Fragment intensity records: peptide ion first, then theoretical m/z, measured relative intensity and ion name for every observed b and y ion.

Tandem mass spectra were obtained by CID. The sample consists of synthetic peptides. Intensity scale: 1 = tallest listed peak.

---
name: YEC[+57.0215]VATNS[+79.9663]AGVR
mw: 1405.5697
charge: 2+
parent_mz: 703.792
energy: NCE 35
ions:
  274.187: 0.040  # y2
  293.113: 0.160  # b2
  331.209: 0.200  # y3
  402.246: 0.150  # y4
  428.190: 0.070  # y8^2+
  453.144: 0.350  # b3
  552.212: 0.270  # b4
  557.739: 0.380  # y10^2+
  569.244: 0.150  # y5
  622.260: 0.040  # y11^2+
  623.249: 0.300  # b5
  683.287: 0.260  # y6
  724.297: 0.080  # b6
  784.335: 0.570  # y7
  838.340: 0.110  # b7
  855.372: 1.000  # y8
  954.440: 0.250  # y9
  1076.375: 0.020  # b9
  1114.471: 0.100  # y10
  1133.397: 0.020  # b10
  1232.465: 0.020  # b11

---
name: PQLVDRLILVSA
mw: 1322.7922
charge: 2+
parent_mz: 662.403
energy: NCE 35
ions:
  226.119: 0.020  # b2
  276.155: 0.020  # y3
  339.203: 0.020  # b3
  389.239: 0.040  # y4
  411.745: 0.030  # b7^2+
  438.271: 0.010  # b4
  468.287: 0.130  # b8^2+
  502.324: 0.020  # y5
  524.829: 0.770  # b9^2+
  553.298: 0.040  # b5
  574.364: 1.000  # b10^2+
  613.877: 0.060  # y11^2+
  615.408: 0.010  # y6
  617.880: 0.250  # b11^2+
  709.399: 0.020  # b6
  771.509: 0.020  # y7
  822.483: 0.040  # b7
  886.536: 0.030  # y8
  935.567: 0.240  # b8
  985.604: 0.030  # y9
  1048.651: 0.180  # b9
  1098.688: 0.040  # y10
  1147.720: 0.070  # b10

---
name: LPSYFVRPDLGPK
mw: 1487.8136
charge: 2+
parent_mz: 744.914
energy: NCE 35
ions:
  244.166: 0.060  # y2
  301.187: 0.080  # y3
  414.271: 0.670  # y4
  461.239: 0.040  # b4
  514.798: 0.020  # y9^2+
  538.282: 0.060  # b9^2+
  594.824: 0.040  # b10^2+
  596.330: 0.050  # y10^2+
  608.308: 0.060  # b5
  623.335: 0.010  # b11^2+
  626.351: 0.140  # y6
  639.846: 0.110  # y11^2+
  671.861: 0.040  # b12^2+
  688.372: 0.620  # y12^2+
  707.376: 0.040  # b6
  782.452: 0.120  # y7
  863.477: 0.150  # b7
  881.520: 0.140  # y8
  960.530: 0.010  # b8
  1028.589: 0.160  # y9
  1075.557: 1.000  # b9
  1188.641: 0.060  # b10
  1191.652: 0.060  # y10
  1245.663: 0.090  # b11
  1278.684: 0.120  # y11
  1342.715: 0.020  # b12
  1375.737: 0.010  # y12

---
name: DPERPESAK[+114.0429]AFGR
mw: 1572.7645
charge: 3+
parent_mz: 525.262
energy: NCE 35
ions:
  213.087: 0.040  # b2
  232.140: 0.160  # y2
  342.130: 0.080  # b3
  346.696: 0.360  # y5^2+
  379.209: 0.520  # y3
  382.214: 0.120  # y6^2+
  406.183: 0.080  # b7^2+
  425.730: 0.280  # y7^2+
  441.701: 0.160  # b8^2+
  450.246: 1.000  # y4
  490.251: 0.080  # y8^2+
  498.231: 0.280  # b4
  538.778: 0.280  # y9^2+
  562.770: 0.440  # b9^2+
  595.283: 0.040  # b5
  598.289: 0.200  # b10^2+
  616.828: 0.480  # y10^2+
  671.823: 0.080  # b11^2+
  681.350: 0.600  # y11^2+
  692.384: 0.240  # y5
  700.334: 0.160  # b12^2+
  724.326: 0.200  # b6
  729.876: 0.240  # y12^2+
  811.358: 0.080  # b7
  882.395: 0.200  # b8